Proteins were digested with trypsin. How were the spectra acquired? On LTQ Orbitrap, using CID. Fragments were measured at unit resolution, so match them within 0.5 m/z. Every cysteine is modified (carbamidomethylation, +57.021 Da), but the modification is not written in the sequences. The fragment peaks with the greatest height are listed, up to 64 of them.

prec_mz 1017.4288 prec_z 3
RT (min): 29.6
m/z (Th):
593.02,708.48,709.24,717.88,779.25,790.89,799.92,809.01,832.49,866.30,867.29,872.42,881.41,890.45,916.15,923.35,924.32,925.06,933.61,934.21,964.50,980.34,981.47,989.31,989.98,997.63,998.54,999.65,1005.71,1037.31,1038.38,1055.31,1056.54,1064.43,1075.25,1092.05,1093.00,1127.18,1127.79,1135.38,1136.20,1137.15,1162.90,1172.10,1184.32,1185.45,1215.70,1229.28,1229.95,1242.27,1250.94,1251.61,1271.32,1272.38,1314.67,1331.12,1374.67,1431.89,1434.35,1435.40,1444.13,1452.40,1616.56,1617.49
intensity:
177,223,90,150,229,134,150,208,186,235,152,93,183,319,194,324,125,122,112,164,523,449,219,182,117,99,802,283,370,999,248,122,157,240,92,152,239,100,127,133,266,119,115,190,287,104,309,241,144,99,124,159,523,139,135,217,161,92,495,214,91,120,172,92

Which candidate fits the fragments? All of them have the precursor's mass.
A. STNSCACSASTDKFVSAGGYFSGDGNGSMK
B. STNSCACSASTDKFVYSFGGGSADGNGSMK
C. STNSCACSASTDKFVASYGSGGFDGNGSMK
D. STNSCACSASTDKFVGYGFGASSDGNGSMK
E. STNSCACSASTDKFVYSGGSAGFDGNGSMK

B, i.e. STNSCACSASTDKFVYSFGGGSADGNGSMK. Tally of matched b and y ions: 23 for A, 32 for B, 21 for C, 20 for D and 24 for E.

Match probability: 99%
Annotation:
779.25  y8
866.30  y9
923.35  y10
980.34  y11
1037.31  y12
1184.32  y13
1271.32  y14
1434.35  y15
717.88  y15^2
1056.54  y21^2
1092.05  y22^2
1135.38  y23^2
1215.70  y24^2
1250.94  y25^2
1331.12  y26^2
1374.67  y27^2
1242.27  b12
1616.56  b15
809.01  b15^2
890.45  b16^2
1064.43  b20^2
1093.00  b21^2
1172.10  b23^2
1229.95  b24^2
1452.40  b29^2
799.92  b15-H2O^2
881.41  b16-H2O^2
998.54  b18-H2O^2
1055.31  b20-H2O^2
1162.90  b23-H2O^2
867.29  y9+i
924.32  y10+i
981.47  y11+i
1038.38  y12+i
1185.45  y13+i
1272.38  y14+i
1435.40  y15+i
1617.49  b15+i